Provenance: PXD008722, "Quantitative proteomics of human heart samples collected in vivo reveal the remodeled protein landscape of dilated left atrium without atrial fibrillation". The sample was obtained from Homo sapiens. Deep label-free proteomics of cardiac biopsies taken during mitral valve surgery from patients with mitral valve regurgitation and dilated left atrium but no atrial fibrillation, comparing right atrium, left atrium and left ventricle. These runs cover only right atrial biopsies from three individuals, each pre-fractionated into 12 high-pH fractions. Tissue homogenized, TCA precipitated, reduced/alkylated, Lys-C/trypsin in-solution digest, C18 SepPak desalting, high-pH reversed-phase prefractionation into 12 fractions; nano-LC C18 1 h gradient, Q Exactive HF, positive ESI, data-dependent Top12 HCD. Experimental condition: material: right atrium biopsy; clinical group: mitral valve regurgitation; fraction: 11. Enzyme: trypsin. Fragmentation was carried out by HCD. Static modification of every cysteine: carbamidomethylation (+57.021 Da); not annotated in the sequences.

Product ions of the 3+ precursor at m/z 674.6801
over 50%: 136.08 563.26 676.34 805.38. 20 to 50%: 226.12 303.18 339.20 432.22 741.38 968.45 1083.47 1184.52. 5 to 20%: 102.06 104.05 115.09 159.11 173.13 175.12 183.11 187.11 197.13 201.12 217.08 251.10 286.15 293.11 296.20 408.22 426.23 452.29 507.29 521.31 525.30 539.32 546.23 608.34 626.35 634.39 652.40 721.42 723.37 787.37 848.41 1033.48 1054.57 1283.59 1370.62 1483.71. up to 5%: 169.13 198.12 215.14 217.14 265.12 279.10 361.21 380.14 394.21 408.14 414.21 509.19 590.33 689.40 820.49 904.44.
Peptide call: LSIPQLSVTDYEIMEQR (prob. 99%)
Modifications: none; Theoretical neutral mass: 2021.0139 Da; Matched intensity: 87%; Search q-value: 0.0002; From protein: Dystrophin (DMD, P11532); Residues: 962-978; Organism: Homo sapiens; Order not shown by the fragments: L1-S2, I3-Q5
Peak identities:
102.06	Imm-E
104.05	Imm-M
136.08	Imm-Y
159.11	int. SV-CO
173.13	a2
175.12	y1
183.11	b2-H2O
187.11	int. SV
198.12	int. PQ-CO
201.12	b2
217.08	int. TD
226.12	int. PQ
251.10	int. DY-CO
265.12	int. YE-CO
279.10	int. DY
286.15	y2-NH3
293.11	int. YE
296.20	b3-H2O
303.18	y2
339.20	int. IPQ
380.14	int. TDY
408.14	int. DYE
414.21	y3-H2O
426.23	int. SIPQ
432.22	y3
452.29	int. IPQL
509.19	int. TDYE
521.31	b5-H2O
525.30	int. PQLSV
539.32	b5
546.23	y4-NH3
563.26	y4
626.35	int. PQLSVT
634.39	b6-H2O
652.40	b6
676.34	y5
721.42	b7-H2O
787.37	y6-H2O
805.38	y6
820.49	b8-H2O
968.45	y7
1054.57	b10
1083.47	y8
1184.52	y9
1283.59	y10
1370.62	y11
1483.71	y12